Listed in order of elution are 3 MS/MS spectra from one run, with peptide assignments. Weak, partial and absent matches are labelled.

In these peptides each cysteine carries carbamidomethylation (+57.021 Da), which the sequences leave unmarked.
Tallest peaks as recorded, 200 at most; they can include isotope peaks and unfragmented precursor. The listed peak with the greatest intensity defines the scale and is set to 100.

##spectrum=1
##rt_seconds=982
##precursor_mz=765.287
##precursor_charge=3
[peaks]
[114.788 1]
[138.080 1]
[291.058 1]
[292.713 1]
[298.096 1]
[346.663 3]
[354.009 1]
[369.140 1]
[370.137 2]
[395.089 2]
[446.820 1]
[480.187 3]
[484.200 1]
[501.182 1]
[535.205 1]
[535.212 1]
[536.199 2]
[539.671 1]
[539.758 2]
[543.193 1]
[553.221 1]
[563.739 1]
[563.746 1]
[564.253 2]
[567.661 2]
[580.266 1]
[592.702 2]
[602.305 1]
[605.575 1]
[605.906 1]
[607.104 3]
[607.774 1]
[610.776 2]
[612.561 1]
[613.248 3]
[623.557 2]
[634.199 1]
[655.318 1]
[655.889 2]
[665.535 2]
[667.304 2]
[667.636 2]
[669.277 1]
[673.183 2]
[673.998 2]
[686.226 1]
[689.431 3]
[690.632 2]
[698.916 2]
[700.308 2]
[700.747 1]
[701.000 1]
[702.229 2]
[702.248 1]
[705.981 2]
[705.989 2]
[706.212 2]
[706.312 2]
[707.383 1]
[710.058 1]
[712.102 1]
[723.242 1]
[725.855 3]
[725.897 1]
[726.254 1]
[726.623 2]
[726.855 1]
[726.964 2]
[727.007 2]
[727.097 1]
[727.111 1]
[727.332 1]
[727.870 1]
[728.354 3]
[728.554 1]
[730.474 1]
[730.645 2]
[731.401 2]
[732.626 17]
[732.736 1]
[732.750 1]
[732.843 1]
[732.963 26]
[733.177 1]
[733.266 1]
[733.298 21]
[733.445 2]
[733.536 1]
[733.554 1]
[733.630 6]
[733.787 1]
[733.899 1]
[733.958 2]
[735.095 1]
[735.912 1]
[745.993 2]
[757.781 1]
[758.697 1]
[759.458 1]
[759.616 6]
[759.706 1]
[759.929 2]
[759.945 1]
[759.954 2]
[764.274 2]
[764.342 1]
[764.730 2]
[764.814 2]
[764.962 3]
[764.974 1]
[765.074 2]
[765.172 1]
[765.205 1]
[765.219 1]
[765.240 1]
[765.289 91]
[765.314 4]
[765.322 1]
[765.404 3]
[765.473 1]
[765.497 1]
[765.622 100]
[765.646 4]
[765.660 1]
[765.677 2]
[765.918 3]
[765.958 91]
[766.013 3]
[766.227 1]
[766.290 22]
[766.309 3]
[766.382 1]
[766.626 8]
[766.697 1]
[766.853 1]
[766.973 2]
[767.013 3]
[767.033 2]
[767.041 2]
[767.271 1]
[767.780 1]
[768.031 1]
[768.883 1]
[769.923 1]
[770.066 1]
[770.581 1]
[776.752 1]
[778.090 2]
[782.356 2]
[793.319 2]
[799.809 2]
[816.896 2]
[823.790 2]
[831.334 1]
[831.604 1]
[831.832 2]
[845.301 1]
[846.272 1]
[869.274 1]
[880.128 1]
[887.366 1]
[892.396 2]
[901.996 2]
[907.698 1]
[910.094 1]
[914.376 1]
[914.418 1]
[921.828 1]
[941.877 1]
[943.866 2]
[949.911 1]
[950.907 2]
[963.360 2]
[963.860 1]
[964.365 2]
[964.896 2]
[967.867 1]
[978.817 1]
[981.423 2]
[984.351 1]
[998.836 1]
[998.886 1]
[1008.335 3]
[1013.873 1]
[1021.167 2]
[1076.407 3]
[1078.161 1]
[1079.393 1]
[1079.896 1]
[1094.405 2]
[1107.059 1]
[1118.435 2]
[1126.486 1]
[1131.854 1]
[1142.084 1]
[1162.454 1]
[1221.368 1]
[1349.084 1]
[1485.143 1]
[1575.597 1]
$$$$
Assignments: 298.10 b2, 369.14 b3, 501.18 b8 2+, 535.21 b5-H3PO4, 563.75 y9 2+, 602.31 y5-H3PO4, 613.25 y4, 732.63 precursor-H3PO4 3+, 759.62 precursor-NH3 3+, 759.95 precursor-NH3 3+ 13C, 765.29 precursor 3+, 782.36 y13-H3PO4 2+, 831.33 y13 2+, 914.38 y15-H3PO4 2+, 949.91 y16-H3PO4 2+, 963.36 y15 2+, 963.86 y15 2+ 13C, 964.37 y15 2+ 13C2, 984.35 b8-NH3, 998.89 y16 2+, 1126.49 y9
ID: HCAPS(ph)PDRS(ph)PELSSS(ph)RDR
Certainty: less likely
Runners-up: HCAPS(ph)PDRS(ph)PELSS(ph)SRDR (less likely); HCAPS(ph)PDRS(ph)PELS(ph)SSRDR (less likely)
Positional isomers that this scan does not fully resolve.

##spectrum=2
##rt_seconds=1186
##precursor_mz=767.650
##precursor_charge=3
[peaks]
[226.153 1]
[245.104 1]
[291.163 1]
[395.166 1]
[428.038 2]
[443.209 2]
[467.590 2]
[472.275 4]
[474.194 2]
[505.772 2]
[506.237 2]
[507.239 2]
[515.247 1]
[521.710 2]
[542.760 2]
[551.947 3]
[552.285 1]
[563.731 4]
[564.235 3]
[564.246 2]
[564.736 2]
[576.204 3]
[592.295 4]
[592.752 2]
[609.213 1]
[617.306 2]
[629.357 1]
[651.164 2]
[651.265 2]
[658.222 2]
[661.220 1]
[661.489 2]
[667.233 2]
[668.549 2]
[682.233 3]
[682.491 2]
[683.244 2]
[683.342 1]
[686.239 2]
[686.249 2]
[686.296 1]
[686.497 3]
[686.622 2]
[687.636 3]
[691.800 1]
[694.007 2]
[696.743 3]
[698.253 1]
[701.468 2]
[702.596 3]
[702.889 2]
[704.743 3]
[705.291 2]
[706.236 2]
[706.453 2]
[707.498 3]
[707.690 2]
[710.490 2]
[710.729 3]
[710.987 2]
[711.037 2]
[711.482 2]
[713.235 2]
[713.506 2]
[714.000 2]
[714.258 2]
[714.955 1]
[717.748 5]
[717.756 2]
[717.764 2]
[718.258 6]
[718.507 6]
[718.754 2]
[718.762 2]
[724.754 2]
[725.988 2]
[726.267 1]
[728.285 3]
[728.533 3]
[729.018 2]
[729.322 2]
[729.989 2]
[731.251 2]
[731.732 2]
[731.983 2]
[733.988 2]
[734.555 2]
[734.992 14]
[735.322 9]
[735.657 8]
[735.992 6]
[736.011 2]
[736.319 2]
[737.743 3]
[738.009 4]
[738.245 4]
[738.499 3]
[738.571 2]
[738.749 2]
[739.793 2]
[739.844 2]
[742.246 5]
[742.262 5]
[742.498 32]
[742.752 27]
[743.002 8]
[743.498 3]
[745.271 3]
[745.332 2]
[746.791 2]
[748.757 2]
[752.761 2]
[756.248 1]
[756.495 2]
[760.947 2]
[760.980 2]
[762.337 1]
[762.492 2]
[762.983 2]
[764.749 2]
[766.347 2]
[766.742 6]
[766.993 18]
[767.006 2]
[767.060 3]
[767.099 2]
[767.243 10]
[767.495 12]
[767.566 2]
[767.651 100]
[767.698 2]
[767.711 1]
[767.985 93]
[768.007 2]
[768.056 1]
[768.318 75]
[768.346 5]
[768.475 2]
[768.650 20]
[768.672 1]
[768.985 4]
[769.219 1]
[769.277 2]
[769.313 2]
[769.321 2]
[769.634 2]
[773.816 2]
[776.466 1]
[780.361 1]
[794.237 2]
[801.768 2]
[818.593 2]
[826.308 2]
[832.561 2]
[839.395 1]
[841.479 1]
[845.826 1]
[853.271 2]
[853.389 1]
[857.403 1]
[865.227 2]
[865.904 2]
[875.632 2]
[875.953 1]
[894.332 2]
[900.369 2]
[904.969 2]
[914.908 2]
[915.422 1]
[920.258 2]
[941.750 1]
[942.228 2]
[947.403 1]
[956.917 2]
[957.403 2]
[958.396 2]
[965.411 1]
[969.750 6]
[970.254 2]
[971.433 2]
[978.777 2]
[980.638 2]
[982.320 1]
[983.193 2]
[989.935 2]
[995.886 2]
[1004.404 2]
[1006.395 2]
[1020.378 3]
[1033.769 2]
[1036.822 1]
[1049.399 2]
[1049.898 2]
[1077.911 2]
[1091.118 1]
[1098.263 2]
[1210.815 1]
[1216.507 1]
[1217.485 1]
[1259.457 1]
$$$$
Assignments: 291.16 y3, 542.76 b9 2+, 592.30 b10 2+, 609.21 y11 2+, 658.22 y12-NH3 2+, 686.30 y18 3+, 731.25 y13 2+, 734.99 precursor-H3PO4 3+, 735.32 precursor-H3PO4 3+ 13C, 735.66 precursor-H3PO4 3+ 13C2, 735.99 precursor-H3PO4 3+ 13C3, 767.65 precursor 3+, 767.99 precursor 3+ 13C, 768.32 precursor 3+ 13C2, 768.65 precursor 3+ 13C3, 894.33 y8, 900.37 y16 2+, 915.42 y17-H3PO4 2+, 956.92 b17-H3PO4 2+, 1020.38 y10-H3PO4, 1049.40 b18 2+, 1049.90 b18 2+ 13C, 1077.91 b19 2+
ID: DEEKPKIEDVGS(ph)DEEDDSGK
Certainty: about even
Runners-up: DEEKPKIEDVGSDEEDDS(ph)GK (less likely)
Positional isomers that this scan does not fully resolve.

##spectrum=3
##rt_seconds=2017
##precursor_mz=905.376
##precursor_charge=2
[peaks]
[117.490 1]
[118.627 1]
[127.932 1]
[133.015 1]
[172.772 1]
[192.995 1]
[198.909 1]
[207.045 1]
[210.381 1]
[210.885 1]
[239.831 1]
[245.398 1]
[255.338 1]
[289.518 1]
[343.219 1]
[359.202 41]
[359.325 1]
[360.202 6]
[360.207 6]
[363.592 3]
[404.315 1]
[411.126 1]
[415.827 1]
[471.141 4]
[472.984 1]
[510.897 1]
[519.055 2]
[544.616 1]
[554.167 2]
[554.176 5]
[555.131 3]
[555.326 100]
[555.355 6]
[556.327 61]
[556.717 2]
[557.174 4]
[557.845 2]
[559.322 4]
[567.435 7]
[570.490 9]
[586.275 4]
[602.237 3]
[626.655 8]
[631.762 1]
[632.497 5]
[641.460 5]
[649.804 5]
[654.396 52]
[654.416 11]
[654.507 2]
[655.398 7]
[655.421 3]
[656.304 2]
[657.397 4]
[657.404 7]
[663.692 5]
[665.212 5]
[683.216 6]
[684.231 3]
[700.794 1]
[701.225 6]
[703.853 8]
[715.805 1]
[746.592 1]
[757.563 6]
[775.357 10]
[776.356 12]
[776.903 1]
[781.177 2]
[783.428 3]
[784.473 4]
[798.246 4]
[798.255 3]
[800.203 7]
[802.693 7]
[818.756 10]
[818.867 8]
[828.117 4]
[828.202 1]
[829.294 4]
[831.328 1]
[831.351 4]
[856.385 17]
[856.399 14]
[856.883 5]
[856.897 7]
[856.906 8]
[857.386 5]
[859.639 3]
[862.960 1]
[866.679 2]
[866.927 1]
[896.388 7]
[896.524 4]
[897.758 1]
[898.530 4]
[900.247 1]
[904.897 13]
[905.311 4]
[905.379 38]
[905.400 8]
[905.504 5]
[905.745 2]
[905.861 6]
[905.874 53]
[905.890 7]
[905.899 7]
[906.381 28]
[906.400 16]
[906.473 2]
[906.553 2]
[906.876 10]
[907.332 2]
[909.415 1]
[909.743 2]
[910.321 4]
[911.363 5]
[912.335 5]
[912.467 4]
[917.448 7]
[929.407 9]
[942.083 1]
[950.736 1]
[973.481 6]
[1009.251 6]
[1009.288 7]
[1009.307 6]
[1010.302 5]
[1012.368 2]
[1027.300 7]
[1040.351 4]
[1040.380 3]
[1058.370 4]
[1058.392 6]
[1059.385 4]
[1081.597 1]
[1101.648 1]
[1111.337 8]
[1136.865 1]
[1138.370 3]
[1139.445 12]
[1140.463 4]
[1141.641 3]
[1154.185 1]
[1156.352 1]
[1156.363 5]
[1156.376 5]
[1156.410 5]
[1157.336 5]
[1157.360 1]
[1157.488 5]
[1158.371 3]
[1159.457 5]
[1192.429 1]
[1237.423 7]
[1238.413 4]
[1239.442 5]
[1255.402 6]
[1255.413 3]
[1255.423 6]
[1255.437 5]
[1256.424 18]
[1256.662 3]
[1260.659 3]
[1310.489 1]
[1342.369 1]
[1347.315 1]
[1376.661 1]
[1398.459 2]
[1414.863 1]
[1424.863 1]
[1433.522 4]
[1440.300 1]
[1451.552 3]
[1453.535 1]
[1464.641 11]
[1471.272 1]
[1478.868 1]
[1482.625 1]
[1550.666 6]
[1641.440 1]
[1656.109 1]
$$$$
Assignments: 359.20 y3, 360.20 y3 13C, 360.21 y3 13C, 555.13 b4, 555.33 y5, 556.33 y5 13C, 654.40 y6, 655.40 y6 13C, 701.23 b6-H3PO4, 781.18 b6-H2O, 783.43 y7, 856.39 precursor-H3PO4 2+, 856.88 precursor-H3PO4 2+ 13C, 857.39 precursor-H3PO4 2+ 13C2, 896.52 y8, 905.38 precursor 2+, 1009.31 b8-H2O, 1010.30 b8-H2O 13C, 1027.30 b8, 1058.37 b9-H3PO4, 1156.36 b9, 1237.42 b10-H2O, 1255.42 b10, 1433.52 b12-H2O, 1451.55 b12
ID: ES(ph)EEDEDLEVPVPSR
Certainty: almost certain
Monoisotopic mass: 1808.7353 Da
Explained intensity: 37%
Protein match: cAMP-dependent protein kinase type II-alpha regulatory subunit (PRKAR2A, P13861)
Protein's organism: Homo sapiens

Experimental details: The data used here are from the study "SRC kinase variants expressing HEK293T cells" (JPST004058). Source species: Homo sapiens. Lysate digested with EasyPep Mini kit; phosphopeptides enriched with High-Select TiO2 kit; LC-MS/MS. Conditions of this sample: strain: HEK293T; material: cell lysate; extract: TiO2 phosphopeptide enrichment. For digestion, trypsin was used.